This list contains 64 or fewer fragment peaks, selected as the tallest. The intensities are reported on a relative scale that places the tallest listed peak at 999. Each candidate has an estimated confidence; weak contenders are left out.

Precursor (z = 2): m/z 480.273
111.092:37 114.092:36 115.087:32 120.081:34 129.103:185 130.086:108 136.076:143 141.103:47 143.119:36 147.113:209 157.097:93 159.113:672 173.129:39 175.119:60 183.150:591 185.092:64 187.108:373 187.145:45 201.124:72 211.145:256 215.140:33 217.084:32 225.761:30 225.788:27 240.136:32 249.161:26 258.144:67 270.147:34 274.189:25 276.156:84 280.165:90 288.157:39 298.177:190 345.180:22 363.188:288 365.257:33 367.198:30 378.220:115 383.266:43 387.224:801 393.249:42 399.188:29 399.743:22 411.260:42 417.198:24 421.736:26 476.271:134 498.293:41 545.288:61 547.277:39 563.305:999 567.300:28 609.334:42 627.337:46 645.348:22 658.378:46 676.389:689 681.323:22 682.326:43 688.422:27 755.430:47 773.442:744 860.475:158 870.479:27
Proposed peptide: VSPLSLSEK, probability 0.99
Mods: none
Chemical formula: C42H74N10O15
Backbone bonds with an ion: 8 of 8
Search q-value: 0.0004
Order not fixed by the main ion series: none
Interpreted peaks: 147.113 is y1+, 276.156 is y2+, 363.188 is y3+, 476.271 is y4+, 563.305 is y5+, 676.389 is y6+, 773.442 is y7+, 387.224 is y7++, 860.475 is y8+, 187.108 is b2+, 129.103 is y1-H2O+, 130.086 is y1-NH3+, 258.144 is y2-H2O+, 345.180 is y3-H2O+, 658.378 is y6-H2O+, 755.430 is y7-H2O+, 378.220 is y7-H2O++, 421.736 is y8-H2O++, 159.113 is a2+, 157.097 is internal-SP-CO, 173.129 is internal-LS-CO, 183.150 is internal-PL-CO, 185.092 is internal-SP, 201.124 is internal-LS, 211.145 is internal-PL, 217.084 is internal-SE, 270.147 is internal-SLS-H2O, 280.165 is internal-SPL-H2O, 288.157 is internal-SLS, 298.177 is internal-SPL, 411.260 is internal-PLSL, 417.198 is internal-SLSE, 498.293 is internal-PLSLS, 627.337 is internal-PLSLSE

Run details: Source organism: Triticum aestivum. The sample: material: protoplasts; genotype: transient expression of TaSGT1-GFP; treatment: bait TaSGT1-GFP; time: 16 h after transfection; extract: immunoprecipitation eluate. Protease: trypsin. Fragmentation type: HCD.